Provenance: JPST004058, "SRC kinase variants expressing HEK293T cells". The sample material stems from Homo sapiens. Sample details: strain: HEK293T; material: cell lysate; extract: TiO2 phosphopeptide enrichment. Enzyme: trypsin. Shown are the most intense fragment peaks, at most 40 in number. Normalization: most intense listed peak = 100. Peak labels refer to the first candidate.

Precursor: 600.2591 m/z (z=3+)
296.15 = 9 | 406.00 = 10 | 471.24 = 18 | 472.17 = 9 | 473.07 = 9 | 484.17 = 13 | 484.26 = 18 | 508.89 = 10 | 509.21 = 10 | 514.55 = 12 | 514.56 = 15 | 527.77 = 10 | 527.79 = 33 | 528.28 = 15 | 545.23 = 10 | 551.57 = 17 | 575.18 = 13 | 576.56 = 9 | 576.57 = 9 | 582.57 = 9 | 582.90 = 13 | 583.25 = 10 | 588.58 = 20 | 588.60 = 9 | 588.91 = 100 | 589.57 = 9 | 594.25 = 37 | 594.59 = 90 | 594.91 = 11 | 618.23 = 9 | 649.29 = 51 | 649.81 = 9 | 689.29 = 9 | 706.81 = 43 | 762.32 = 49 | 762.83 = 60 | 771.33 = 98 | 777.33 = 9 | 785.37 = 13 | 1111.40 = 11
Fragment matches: y4 = 484.26, y6 +DW = 785.37, y7 2+ +R = 471.24, y8 2+ +I = 527.79, y9 2+ +Y[+79.9663] = 649.29, y10 2+ +D = 706.81, y11 2+ +E = 771.33, y11 3+ = 514.55, y11-H2O 2+ = 762.32, y11-NH3 2+ = 762.83, b4-H2O = 484.17, b8-H2O = 1111.40, p-H2O 3+ = 594.25, p-NH3 3+ = 594.59
Best candidate: EQEDY[+79.9663]IRDWTAHR (prob. 0.99)
Molecular formula: C74H108N23O28P | Calculated mass: 1797.7472 Da | Precursor mass error: +4.6 ppm